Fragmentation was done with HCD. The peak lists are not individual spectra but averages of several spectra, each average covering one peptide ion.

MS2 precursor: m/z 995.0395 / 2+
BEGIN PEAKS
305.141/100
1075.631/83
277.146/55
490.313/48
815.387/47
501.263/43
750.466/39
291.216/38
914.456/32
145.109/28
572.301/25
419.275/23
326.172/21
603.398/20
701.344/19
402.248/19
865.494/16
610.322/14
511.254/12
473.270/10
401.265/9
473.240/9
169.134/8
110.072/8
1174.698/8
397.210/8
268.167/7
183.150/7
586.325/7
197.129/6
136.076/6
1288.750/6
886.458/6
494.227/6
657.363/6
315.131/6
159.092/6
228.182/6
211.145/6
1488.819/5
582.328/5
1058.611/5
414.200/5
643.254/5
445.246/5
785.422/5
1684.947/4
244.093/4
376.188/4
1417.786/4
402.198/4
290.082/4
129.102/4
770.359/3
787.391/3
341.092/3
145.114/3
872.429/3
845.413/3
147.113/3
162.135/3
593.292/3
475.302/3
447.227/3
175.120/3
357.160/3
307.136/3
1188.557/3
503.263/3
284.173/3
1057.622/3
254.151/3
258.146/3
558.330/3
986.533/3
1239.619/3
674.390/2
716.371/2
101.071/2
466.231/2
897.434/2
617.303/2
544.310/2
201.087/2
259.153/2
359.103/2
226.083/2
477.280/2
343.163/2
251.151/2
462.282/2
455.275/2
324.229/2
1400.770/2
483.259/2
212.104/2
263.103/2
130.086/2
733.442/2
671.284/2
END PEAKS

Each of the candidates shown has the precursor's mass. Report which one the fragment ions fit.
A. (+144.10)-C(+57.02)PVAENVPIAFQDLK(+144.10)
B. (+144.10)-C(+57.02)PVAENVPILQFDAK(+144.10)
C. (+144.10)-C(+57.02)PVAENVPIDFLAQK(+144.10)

Answer: C, (+144.10)-C(+57.02)PVAENVPIDFLAQK(+144.10).

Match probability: 99%
Labelled peaks: y1 at 291.216, y2 at 419.275, y3 at 490.313, y4 at 603.398, y5 at 750.466, y6 at 865.494, y8 at 1075.631, y9 at 1174.698, y10 at 1288.750, y11 at 1417.786, y12 at 1488.819, y14 at 1684.947, b1 at 305.141, b2 at 402.198, b3 at 501.263, b4 at 572.301, b5 at 701.344, b6 at 815.387, b7 at 914.456, b10 at 1239.619, y2-H2O at 401.265, y2-NH3 at 402.248, y5-NH3 at 733.442, y8-H2O at 1057.622, y8-NH3 at 1058.611, y11-NH3 at 1400.770, b7-NH3 at 897.434, a1 at 277.146, a3 at 473.270, a4 at 544.310, a6 at 787.391, a7 at 886.458, prec-NH3^2 at 986.533, internal PV-CO at 169.134, internal PI-CO at 183.150, internal PV at 197.129, internal AE at 201.087, internal PI at 211.145, internal EN-H2O at 226.083, internal EN at 244.093, internal DF at 263.103, internal PVA at 268.167, internal AEN at 315.131, internal PID at 326.172, internal ENV at 343.163, internal IDF at 376.188, internal PVAE at 397.210, internal VAEN at 414.200, internal DFLA at 447.227, internal PIDF at 473.240, internal PVAEN at 511.254, internal PIDFL at 586.325, internal PVAENV at 610.322, internal PIDFLA at 657.363, imm Q at 101.071, whole tag at 145.109